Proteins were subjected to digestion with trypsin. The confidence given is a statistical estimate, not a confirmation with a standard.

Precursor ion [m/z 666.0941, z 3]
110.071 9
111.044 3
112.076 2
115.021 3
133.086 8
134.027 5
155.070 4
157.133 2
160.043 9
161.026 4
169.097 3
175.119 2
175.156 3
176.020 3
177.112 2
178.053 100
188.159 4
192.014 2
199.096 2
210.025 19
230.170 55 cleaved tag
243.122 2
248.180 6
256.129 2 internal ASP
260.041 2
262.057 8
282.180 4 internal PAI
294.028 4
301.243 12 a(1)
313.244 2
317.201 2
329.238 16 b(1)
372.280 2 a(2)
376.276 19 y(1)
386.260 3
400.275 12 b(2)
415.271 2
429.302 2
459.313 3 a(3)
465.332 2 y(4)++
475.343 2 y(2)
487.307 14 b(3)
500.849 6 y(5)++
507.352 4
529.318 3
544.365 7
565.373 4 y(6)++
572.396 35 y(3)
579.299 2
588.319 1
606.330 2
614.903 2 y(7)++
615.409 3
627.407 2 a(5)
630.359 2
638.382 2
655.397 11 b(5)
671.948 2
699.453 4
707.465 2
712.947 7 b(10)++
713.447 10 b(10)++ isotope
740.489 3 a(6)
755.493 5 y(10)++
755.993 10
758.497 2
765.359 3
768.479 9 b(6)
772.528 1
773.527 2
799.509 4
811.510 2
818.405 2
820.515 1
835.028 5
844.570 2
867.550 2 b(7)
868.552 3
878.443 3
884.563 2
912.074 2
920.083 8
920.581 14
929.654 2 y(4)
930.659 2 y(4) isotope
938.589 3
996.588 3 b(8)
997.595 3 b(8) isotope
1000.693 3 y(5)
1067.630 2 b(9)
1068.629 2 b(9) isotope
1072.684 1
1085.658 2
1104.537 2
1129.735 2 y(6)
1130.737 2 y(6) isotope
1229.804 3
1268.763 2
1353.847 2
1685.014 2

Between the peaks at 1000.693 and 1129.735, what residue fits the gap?
Between the peaks lies a gap of 129.042, matching glutamate (E), for which the residue mass is 129.043.

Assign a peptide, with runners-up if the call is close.
(tmt)-VASPAIVEAK(tmt)PVK(tmt) (prob. 99%)

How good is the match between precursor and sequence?
theoretical_mz=666.0973; error=-4.8 ppm.

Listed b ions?
b1, b2, b3, b5, b6, b7, b8, b9 and b10.

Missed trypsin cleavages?
Missed cleavages: none.

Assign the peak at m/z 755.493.
The ion y(10)++ gives the peak at m/z 755.493; it corresponds to the last 10 residues (PAIVEAKPVK), charge 2+.